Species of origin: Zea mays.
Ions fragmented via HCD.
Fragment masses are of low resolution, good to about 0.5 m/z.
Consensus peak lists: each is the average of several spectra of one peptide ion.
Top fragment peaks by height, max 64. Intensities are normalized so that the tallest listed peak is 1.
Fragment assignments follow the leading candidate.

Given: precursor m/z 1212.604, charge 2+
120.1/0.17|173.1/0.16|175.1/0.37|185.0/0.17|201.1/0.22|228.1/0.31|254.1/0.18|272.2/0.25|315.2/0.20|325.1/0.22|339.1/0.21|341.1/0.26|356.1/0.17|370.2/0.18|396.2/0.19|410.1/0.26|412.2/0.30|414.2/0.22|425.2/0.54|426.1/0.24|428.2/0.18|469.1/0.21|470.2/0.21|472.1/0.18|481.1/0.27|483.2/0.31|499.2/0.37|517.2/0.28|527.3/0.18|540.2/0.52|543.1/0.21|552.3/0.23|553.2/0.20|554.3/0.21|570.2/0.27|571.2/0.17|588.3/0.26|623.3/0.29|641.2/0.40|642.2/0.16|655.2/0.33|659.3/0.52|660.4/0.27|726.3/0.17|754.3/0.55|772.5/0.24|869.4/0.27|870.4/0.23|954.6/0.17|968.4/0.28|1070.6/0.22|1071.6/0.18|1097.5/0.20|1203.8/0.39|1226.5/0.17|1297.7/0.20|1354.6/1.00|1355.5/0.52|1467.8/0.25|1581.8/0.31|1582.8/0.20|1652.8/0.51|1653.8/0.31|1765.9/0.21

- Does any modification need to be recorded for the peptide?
  Nope.

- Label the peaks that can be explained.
  425.2 (y_3 +LHR), 540.2 (y_4 +D), 655.2 (y_5 +D), 754.3 (y_6 +V), 869.4 (y_7 +D), 968.4 (y_8 +V), 1097.5 (y_9 +E), 1226.5 (y_10 +E), 1297.7 (y_11 +A), 1354.6 (y_12 +G), 1467.8 (y_13 +I), 1581.8 (y_14 +N), 1652.8 (y_15 +A), 1765.9 (y_16 +I), 954.6 (y_18^2 +AA), 517.2 (b_6), 588.3 (b_7 +A), 659.3 (b_8 +A), 772.5 (b_9 +I), 1070.6 (b_12 +ANI), 228.1 (b_3-18), 315.2 (b_4-18), 428.2 (b_5-18), 499.2 (b_6-18), 570.2 (b_7-18), 641.2 (b_8-18), 175.1 (y_1 or b_2), 1203.8 (precursor-18^2), 642.2 (b_8-18+i), 660.4 (b_8+i), 1071.6 (b_12+i), 1355.5 (y_12+i), 1582.8 (y_14+i), 1653.8 (y_15+i)

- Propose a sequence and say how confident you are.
  SSASLAAAIANIGAEEVDVDDLHR (0.99)

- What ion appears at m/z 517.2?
  m/z 517.2: b_6, the first 6 residues (SSASLA), charge 1+.

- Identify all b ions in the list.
  b6, b7, b8, b9 and b12.

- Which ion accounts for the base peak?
  The signal at m/z 1354.6 corresponds to y_12, namely the last 12 residues (GAEEVDVDDLHR), charge 1+.

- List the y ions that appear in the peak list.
  y3, y4, y5, y6, y7, y8, y9, y10, y11, y12, y13, y14, y15, y16 and y18.